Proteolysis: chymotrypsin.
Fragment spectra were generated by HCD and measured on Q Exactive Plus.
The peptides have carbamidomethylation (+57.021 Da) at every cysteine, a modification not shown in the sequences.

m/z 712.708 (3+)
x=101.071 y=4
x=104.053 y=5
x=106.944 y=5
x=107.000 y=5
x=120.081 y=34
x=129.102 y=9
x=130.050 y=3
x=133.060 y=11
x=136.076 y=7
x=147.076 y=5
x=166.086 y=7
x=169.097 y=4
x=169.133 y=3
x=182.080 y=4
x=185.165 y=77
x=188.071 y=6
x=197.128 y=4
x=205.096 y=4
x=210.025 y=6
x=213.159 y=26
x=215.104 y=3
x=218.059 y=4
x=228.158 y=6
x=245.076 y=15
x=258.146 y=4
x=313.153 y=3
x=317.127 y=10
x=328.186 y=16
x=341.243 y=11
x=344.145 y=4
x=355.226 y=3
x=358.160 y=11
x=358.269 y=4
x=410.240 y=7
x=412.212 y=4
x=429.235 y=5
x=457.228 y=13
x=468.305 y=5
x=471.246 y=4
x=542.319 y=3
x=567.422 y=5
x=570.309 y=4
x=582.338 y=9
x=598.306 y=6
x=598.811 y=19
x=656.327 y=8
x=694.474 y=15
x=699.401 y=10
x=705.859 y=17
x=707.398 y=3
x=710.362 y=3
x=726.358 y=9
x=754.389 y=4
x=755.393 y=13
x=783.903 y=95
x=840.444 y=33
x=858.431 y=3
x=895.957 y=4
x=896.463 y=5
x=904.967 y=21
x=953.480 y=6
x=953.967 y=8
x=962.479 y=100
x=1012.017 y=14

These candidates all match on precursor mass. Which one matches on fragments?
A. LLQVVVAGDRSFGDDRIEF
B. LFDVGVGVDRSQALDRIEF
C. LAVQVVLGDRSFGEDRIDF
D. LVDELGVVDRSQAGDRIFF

Answer: D, LVDELGVVDRSQAGDRIFF. Matching b and y ions: 2 for A, 2 for B, 2 for C and 18 for D.

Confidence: near certain, 99%
Fragment annotation:
101.071  Q immonium
120.081  F immonium
166.086  y1+
185.165  a2+
213.159  b2+
215.104  int. VD
245.076  int. DE
313.153  y2+
328.186  b3+
344.145  int. VDE
358.160  int. DEL
429.235  a4+
457.228  b4+
542.319  a5+
570.309  b5+
582.338  y4+
598.811  y10++
656.327  y11++
705.859  y12++
754.389  y6+
755.393  y13++
783.903  y14++
840.444  y15++
895.957  y16-H2O++
896.463  y16-H2O++ isotope
904.967  y16++
953.480  y8+
953.967  y17-NH3++
962.479  y17++
1012.017  y18++